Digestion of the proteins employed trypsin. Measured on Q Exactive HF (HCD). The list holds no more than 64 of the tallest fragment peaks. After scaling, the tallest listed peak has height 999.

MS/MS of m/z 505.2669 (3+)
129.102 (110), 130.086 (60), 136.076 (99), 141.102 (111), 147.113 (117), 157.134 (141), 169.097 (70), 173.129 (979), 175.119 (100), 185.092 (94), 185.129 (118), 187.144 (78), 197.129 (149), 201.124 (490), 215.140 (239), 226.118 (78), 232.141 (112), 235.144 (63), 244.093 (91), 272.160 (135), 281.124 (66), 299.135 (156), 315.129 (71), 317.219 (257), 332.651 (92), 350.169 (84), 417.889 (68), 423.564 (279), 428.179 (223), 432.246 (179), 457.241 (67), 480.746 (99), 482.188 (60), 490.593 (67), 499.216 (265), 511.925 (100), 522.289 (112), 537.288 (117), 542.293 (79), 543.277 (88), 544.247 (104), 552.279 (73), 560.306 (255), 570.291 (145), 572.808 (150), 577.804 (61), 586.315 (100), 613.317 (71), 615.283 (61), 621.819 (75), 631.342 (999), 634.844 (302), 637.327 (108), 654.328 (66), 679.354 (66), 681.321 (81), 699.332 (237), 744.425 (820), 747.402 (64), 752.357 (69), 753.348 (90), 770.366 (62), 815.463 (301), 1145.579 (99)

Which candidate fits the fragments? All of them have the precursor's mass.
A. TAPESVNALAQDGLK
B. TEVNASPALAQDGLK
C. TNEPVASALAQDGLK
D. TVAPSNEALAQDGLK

(D)
Ion matches (b and y): 9 for A, 9 for B, 9 for C and 14 for D.

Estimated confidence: 99%
Fragment ions: y1-H2O (129.10), y1-NH3 (130.09), internal AP-CO (141.10), y1 (147.11), internal AL-CO (157.13), internal AP (169.10), a2 (173.13), internal PS (185.09), internal AL (185.13), b2 (201.12), internal NE (244.09), b3 (272.16), internal PSN-H2O (281.12), internal PSN (299.14), internal NEA (315.13), y3 (317.22), internal PSNE (428.18), y4 (432.25), internal PSNEA (499.22), y5-H2O (542.29), y5-NH3 (543.28), b6-H2O (552.28), y5 (560.31), b6 (570.29), y12++ (621.82), y6 (631.34), b7-H2O (681.32), b7 (699.33), y7 (744.43), b8-H2O (752.36), b8-NH3 (753.35), b8 (770.37), y8 (815.46), y11 (1145.58)